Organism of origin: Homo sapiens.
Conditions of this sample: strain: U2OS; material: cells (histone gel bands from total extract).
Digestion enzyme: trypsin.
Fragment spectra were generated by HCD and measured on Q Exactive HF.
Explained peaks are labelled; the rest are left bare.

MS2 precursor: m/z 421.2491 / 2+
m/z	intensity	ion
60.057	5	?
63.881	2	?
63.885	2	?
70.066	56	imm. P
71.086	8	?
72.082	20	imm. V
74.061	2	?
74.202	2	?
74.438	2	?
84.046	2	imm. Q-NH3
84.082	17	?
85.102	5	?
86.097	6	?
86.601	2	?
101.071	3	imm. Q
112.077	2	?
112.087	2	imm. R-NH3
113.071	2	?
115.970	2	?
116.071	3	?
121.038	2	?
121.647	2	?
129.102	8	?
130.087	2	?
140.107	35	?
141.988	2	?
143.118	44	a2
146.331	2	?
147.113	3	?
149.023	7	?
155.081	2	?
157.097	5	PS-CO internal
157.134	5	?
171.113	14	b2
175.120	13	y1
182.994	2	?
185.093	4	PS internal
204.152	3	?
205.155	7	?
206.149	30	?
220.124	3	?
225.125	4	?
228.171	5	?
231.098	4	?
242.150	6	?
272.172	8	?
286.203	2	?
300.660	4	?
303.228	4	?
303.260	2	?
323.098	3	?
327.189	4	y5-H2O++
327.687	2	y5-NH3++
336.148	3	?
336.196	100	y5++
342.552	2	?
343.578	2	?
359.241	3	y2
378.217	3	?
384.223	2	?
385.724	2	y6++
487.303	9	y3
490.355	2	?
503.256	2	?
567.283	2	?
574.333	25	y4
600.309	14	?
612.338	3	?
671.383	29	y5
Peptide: AVPSQK[+56.0262]R
How sure: high, 90%
Modifications: propionylation on K6
Formula: C36H64N12O11
Precursor error: +2.3 ppm
Intensity explained: 57%
Backbone bonds with an ion: 6 of 6